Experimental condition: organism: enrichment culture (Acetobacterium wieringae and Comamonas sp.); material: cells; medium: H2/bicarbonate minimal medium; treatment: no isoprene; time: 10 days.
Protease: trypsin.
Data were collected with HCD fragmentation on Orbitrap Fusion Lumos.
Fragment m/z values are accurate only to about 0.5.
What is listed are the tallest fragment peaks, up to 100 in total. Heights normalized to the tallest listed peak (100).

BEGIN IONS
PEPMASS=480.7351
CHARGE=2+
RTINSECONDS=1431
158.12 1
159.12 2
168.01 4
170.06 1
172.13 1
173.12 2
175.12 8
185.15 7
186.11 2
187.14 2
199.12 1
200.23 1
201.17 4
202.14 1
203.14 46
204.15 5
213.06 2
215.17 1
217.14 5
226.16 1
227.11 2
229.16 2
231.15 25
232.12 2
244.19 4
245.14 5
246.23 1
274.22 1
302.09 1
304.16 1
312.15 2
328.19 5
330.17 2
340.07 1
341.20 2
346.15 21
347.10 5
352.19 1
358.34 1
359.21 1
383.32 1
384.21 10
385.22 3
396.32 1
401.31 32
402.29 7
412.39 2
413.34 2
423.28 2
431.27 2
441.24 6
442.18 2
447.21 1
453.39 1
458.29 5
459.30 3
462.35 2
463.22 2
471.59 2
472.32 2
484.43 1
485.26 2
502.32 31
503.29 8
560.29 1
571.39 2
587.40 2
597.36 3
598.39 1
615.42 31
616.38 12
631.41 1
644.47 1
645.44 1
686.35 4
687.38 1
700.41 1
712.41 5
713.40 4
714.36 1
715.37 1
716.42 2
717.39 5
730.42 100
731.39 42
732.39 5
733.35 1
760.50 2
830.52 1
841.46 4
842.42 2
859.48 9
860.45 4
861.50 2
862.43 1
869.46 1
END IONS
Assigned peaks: y6 = 730.42; a2 = 203.14; y6 M+1 = 731.39; y3 = 401.31; y5 = 615.42; y4 = 502.32; b2 = 231.15; b3 = 346.15; y5 M+1 = 616.38; y3-NH3 = 384.21; y7 = 859.48; y4 M+1 = 503.29; y1 = 175.12; y3 M+1 = 402.29; b4-H2O = 441.24; y6-H2O = 712.41; b3-H2O = 328.19; y7 M+1 = 860.45; y7-H2O = 841.46; b4 = 459.30; y5-H2O = 597.36; y3-NH3 M+1 = 385.22; b2-H2O = 213.06; b4-H2O M+1 = 442.18
What it could be:
  TEDLTPER (99%)
Mods: none | Mass error: -0.4 ppm | Intensity explained: 74% | Backbone bonds with an ion: 6 of 7 | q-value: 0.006 | Precursor neutral mass: 959.456 Da